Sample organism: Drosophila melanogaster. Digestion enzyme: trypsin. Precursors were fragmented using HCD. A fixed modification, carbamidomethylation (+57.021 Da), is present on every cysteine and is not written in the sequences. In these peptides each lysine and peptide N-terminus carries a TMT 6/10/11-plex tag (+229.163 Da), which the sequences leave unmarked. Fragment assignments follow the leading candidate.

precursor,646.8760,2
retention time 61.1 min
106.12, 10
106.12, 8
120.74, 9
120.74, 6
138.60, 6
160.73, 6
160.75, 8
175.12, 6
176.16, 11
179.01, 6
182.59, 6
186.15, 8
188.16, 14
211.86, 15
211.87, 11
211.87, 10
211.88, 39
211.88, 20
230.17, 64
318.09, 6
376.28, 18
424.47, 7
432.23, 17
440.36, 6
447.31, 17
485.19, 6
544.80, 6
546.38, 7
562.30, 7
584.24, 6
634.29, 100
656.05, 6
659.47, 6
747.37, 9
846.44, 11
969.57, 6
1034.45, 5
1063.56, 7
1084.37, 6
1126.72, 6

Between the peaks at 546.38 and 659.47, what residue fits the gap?
That is a gap of 113.09, so it matches leucine or isoleucine (L/I) (residue mass 113.08).

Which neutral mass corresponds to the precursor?
First m/z − 1.00728, then × 2: 1291.737 Da.

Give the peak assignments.
634.29  b4
230.17  whole tag
376.28  y1
432.23  b2
447.31  y2
846.44  b6
747.37  b5
546.38  y3
659.47  y4
318.09  DSD internal

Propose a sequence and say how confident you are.
SDSDIVAK (99%)

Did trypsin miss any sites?
No missed cleavages.

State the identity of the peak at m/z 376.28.
The peak at m/z 376.28 is the ion y1, which here means the last residue (K), charge 1+.

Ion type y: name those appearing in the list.
y1, y2, y3 and y4.